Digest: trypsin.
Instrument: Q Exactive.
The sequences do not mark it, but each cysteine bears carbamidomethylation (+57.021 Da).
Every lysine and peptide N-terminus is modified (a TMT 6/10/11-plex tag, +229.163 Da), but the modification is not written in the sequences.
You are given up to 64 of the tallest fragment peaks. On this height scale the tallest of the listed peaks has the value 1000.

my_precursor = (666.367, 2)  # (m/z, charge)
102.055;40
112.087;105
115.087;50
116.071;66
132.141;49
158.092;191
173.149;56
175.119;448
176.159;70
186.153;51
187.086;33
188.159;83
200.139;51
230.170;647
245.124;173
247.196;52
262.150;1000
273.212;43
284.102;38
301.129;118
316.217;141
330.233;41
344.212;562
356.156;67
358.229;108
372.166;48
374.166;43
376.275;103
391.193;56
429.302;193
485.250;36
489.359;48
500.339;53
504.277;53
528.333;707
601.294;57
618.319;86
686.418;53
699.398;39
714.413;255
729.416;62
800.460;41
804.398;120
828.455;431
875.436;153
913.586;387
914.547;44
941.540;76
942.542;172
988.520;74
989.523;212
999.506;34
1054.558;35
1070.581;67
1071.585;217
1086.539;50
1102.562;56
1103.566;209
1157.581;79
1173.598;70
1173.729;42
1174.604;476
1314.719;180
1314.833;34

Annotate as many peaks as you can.
262.15 y2; 528.33 b3; 230.17 tag ion; 344.21 b1; 175.12 y1; 828.46 b5; 714.41 b4; 429.30 a2; 158.09 y1-17; 245.12 y2-17; 875.44 y7; 316.22 a1; 804.40 y6; 301.13 internal WN; 112.09 imm(R-17); 618.32 y5; 941.54 b6; 988.52 y8; 1070.58 b7; 601.29 y5-17; 391.19 y3; 500.34 a3; 686.42 a4; 504.28 y4; 372.17 internal AWN; 374.17 y3-17; 800.46 a5; 102.06 imm(E); 485.25 internal LAWN

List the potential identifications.
NLAWNIESR [confident]

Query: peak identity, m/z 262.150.
Ion: y2. m/z: 262.150. Corresponds to the last 2 residues (SR), charge 1+.

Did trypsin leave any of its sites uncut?
It has none.

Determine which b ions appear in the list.
b1, b3, b4, b5, b6 and b7.

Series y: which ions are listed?
y1, y2, y3, y4, y5, y6, y7 and y8.